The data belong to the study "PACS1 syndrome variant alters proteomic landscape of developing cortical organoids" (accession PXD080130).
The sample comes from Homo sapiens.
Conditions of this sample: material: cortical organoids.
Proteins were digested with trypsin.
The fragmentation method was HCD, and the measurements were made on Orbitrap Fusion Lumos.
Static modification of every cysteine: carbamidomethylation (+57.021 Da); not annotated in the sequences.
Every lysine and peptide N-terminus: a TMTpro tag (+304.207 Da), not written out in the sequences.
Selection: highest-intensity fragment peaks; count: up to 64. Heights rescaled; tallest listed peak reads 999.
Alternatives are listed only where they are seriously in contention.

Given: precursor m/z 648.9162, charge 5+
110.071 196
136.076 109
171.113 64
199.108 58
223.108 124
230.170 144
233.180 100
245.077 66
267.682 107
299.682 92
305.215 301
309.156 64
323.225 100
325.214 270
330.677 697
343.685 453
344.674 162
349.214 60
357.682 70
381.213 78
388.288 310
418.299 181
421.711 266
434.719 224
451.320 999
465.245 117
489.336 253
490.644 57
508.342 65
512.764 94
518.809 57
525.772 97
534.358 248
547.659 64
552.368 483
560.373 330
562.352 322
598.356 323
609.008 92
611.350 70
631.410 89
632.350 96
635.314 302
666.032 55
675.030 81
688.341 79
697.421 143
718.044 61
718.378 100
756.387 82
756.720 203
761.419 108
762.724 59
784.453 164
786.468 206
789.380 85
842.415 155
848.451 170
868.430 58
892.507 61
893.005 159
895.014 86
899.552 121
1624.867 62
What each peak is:
| m/z | ion |
|---|---|
| 451.320 | y1 +K |
| 552.368 | y2 +T |
| 325.214 | y3 2+ +P |
| 418.299 | b1 +I |
| 489.336 | b2 +A |
| 560.373 | b3 +A |
| 786.468 | b5 +PE |
| 899.552 | b6 +L |
| 518.809 | b7 2+ +H |
| 547.659 | b10 3+ +KGD |
| 534.358 | y2-H2O |
| 267.682 | y2-H2O 2+ |
| 631.410 | y3-H2O |
| 110.071 | imm. H |
| 305.215 | whole tag |
ID: IAAPELHKGDS(+79.97)DS(+79.97)EEDEPTK 0.75; IAAPELHKGDSDS(+79.97)EEDEPT(+79.97)K 0.15; IAAPELHKGDS(+79.97)DSEEDEPT(+79.97)K 0.10
Source protein: Proline-rich protein PRCC (PRCC, Q92733) | Protein positions: 147-166 | Observed mass: 3239.545 Da